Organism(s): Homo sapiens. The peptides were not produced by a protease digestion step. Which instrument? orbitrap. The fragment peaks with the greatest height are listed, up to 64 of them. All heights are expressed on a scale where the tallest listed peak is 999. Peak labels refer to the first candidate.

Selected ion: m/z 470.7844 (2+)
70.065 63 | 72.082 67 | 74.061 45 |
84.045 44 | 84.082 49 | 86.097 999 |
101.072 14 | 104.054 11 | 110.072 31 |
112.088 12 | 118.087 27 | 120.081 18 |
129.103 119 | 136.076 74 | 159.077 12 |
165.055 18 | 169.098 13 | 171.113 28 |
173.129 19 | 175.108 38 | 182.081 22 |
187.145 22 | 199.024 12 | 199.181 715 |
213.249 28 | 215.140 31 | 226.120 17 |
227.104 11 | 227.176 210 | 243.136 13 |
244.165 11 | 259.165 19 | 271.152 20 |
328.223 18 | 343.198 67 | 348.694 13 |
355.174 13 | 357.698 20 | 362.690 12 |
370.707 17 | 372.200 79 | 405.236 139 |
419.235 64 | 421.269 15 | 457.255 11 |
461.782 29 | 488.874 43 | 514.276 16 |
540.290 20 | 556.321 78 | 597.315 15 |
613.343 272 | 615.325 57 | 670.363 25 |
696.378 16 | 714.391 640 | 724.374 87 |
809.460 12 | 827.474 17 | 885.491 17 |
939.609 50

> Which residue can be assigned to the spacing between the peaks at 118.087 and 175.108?
Observed 57.021, residue mass 57.021, matched to glycine (G).

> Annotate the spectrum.
70.07 (Imm-P) | 72.08 (Imm-V) | 74.06 (Imm-T) | 86.10 (Imm-L/I) | 112.09 (Imm-R-NH3) | 118.09 (y1) | 159.08 (int. TG) | 169.10 (int. PA) | 175.11 (y2) | 187.15 (int. LT-CO) | 199.18 (a2) | 215.14 (int. LT) | 226.12 (int. PAG) | 227.18 (b2) | 271.15 (int. GGR) | 328.22 (b3) | 343.20 (y4) | 348.69 (y8-H2O^2) | 357.70 (y8^2) | 372.20 (int. TGGR) | 405.24 (y9-H2O^2) | 461.78 (precursor-H2O^2) | 556.32 (y6) | 613.34 (y7) | 696.38 (y8-H2O) | 714.39 (y8) | 809.46 (y9-H2O) | 827.47 (y9)

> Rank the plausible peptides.
LLTGGRPAGV (0.99)

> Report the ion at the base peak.
The peak at m/z 86.097 is Imm-L/I: the immonium ion of leucine or isoleucine.

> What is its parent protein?
H2.0-like homeobox protein (HLX, Q14774), residues 202 to 211.